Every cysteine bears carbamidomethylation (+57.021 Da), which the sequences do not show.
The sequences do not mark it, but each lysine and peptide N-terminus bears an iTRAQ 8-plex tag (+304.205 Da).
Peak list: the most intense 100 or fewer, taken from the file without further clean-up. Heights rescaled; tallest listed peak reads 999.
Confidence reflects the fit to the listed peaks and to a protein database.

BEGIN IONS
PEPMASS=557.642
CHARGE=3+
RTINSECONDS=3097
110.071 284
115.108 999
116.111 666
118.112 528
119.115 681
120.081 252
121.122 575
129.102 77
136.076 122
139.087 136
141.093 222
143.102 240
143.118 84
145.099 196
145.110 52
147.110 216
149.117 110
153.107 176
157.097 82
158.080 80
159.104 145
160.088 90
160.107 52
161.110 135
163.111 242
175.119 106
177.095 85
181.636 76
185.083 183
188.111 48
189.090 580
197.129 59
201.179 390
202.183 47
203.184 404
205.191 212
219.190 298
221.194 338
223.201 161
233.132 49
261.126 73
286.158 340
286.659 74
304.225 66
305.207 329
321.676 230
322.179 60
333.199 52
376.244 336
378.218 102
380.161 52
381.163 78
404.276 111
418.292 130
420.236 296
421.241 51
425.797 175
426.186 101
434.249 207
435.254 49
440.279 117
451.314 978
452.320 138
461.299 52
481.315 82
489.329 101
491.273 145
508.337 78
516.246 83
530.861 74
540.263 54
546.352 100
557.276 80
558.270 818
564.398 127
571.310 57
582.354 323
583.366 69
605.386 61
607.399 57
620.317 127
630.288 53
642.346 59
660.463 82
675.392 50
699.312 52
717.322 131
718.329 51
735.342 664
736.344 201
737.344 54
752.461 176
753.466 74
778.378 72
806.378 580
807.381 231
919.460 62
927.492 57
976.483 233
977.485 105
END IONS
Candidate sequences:
  DAEDAIGLMK (confidence 0.99)
Modified residues: only the fixed ones; Molecular formula: C58[13C]14H123N17[15N]2O23S; Bonds covered: 9 of 9; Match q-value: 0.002; Measured neutral mass: 1669.904 Da
Labelled peaks:
451.314,y1 +K
582.354,y2 +M
752.461,y4 +GL
420.236,b1 +D
491.273,b2 +A
620.317,b3 +E
735.342,b4 +D
806.378,b5 +A
919.460,b6 +I
976.483,b7 +G
778.378,a5
115.108,reporter
116.111,reporter
118.112,reporter
119.115,reporter
121.122,reporter
421.241,b1 isotope
452.320,y1 isotope
736.344,b4 isotope
737.344,b4 2nd isotope
753.466,y4 isotope
807.381,b5 isotope
977.485,b7 isotope

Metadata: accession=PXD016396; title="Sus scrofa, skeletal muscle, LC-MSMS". Organism of origin: Sus scrofa domesticus. The sample: run type: fraction series; strain: Duroc x Landrace x Large White crossbred; material: longissimus dorsi skeletal muscle; multiplexed diets: control (1.31% lysine), lysine deficiency (0.83% lysine), lysine rescue, pooled reference; fraction: 8. The protease used was trypsin. Instrument: Orbitrap Fusion; fragmentation: HCD.